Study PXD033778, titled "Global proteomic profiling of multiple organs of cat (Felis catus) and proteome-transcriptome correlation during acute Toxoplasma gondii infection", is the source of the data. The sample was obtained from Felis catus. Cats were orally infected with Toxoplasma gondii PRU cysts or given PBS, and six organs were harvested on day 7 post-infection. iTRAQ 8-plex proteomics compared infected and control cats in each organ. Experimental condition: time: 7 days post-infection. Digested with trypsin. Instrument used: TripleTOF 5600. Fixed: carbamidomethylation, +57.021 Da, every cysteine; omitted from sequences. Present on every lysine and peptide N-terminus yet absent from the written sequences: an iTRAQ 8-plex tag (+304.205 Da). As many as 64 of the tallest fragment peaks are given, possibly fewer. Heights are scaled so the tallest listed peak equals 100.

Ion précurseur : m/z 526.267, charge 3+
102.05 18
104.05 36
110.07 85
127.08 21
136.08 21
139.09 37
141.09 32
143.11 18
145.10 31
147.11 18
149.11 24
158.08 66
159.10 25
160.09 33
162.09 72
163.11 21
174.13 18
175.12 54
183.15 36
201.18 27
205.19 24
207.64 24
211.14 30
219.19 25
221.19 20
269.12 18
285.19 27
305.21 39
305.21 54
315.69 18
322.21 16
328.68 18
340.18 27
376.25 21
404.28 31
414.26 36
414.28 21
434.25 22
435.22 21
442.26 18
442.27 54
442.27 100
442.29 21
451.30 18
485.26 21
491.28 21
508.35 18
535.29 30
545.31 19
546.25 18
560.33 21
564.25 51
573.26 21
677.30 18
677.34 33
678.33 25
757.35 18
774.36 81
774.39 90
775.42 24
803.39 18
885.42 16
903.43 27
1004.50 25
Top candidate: HMTEPLEMER (prob. 95%)
Modifications: only the fixed ones; Formula: C59[13C]7H109N18[15N]O21S2; Intensity explained: 30%; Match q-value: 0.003; Taxon: Felis catus
Peaks accounted for:
175.12,y1
564.25,y4
774.39,y6
903.43,y7
442.27,b1
803.39,b4
757.35,y6-NH3
885.42,y7-H2O
328.68,b3-H2O++
414.28,a1
545.31,a2
340.18,EPL internal
102.05,imm E
104.05,imm M
110.07,imm H